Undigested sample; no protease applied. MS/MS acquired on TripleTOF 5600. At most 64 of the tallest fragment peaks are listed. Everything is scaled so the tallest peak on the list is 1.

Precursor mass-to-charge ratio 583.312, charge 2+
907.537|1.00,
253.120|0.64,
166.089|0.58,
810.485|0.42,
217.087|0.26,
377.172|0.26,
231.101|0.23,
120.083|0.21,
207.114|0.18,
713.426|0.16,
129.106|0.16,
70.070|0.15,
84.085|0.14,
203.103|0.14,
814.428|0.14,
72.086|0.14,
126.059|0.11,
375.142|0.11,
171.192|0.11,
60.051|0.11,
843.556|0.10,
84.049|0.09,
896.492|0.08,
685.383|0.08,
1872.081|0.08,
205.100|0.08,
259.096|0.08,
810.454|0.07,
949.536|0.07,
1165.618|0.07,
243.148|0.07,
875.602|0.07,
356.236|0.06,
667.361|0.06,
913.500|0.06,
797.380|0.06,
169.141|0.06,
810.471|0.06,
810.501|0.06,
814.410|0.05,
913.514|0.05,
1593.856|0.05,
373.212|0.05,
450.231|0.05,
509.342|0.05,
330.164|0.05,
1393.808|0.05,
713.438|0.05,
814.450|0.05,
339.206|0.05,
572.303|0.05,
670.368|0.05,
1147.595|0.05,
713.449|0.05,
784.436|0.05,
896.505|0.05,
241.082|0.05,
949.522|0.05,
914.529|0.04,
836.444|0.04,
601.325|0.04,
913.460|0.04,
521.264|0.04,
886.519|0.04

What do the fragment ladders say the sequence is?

The precursor sits at m/z 583.312 with charge 2+, so the neutral mass is 1164.609 Da.

y ions: C-terminus first, starting mass water plus a proton (19.018):
y1 166.089: +147.071 = F
y2 253.120: +87.031 = S
y? 836.444: +583.324 = a stretch of undetermined residues
y? 949.536: +113.092 = L/I
Interval from the last y ion to the full peptide (MH+): 216.08 = a mass that would fit C + L/I, or D + T, or E + S

b series | from N-terminus | start H+ (1.007):
b? 330.164: +329.157 = a stretch of undetermined residues
b? 572.303: +242.139 = a mass that would fit E + L/I, or K + N
b? 685.383: +113.080 = L/I
b? 814.428: +129.045 = E
b? 913.500: +99.072 = V
Delta mass, final b ion to full peptide (MH+ minus water): 234.11 = a mass that would fit A + Y, or F + S, or H + P

So far the sequence reads [216.08]L[242.139]LEVSF, with masses in place of the unread parts. I and L are not distinguished.

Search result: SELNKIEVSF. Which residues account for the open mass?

The gap of 216.08 is SE, calculated 216.075.
The gap of 242.139 is NK, calculated 242.138.
The whole peptide comes to 1164.603 Da, against 1164.609 measured.

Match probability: 99%
What each peak is: 120.083 is imm. F, 166.089 is y1, 253.120 is y2, 330.164 is b3, 572.303 is b5, 685.383 is b6, 814.428 is b7, 836.444 is y7, 913.500 is b8, 949.536 is y8